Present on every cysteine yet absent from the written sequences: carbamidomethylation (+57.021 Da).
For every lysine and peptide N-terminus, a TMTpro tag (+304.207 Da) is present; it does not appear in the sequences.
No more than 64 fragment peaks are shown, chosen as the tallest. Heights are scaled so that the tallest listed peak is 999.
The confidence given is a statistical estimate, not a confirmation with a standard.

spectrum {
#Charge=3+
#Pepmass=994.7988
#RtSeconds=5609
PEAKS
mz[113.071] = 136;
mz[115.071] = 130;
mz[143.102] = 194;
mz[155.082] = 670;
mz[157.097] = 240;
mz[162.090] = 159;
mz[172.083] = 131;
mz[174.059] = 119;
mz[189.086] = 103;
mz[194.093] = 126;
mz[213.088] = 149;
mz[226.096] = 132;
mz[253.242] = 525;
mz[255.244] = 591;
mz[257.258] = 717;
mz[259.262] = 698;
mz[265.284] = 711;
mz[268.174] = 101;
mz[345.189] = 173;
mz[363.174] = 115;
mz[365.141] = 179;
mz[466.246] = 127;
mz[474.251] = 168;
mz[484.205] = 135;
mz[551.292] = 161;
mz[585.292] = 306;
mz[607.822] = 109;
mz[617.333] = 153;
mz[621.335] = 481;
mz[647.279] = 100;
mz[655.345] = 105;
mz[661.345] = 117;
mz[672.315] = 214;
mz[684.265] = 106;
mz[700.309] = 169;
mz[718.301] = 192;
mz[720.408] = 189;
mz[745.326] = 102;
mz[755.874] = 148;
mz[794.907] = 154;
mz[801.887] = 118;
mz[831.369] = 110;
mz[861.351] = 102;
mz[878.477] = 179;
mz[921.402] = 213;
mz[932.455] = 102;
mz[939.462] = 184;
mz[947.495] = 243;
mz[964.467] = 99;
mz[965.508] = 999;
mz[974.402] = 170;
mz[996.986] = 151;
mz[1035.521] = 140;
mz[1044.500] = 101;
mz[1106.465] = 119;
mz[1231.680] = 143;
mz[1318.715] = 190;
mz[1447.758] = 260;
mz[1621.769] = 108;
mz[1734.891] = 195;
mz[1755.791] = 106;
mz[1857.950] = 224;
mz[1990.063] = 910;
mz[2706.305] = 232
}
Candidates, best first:
1. MANVGTSPGISETGGAAAQTSADGSQAQN	60%
2. something else	40%
Measured neutral mass: 2981.375 Da
Fragment annotation: 621.335 (b3+); 720.408 (b4+); 878.477 (b6+); 947.495 (b7-H2O+); 965.508 (b7+); 1106.465 (y11+); 1734.891 (b16+)

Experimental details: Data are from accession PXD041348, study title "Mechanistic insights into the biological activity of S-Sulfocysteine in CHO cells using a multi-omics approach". Sampled organism(s): Cricetulus griseus. Recorded for this sample: run type: fraction series; strain: CHO-K1 GS; material: cells; extract: tryptic peptides, high pH reversed-phase fraction; fraction: fraction 2. Proteins were subjected to digestion with trypsin. Analysis was carried out on timsTOF Pro.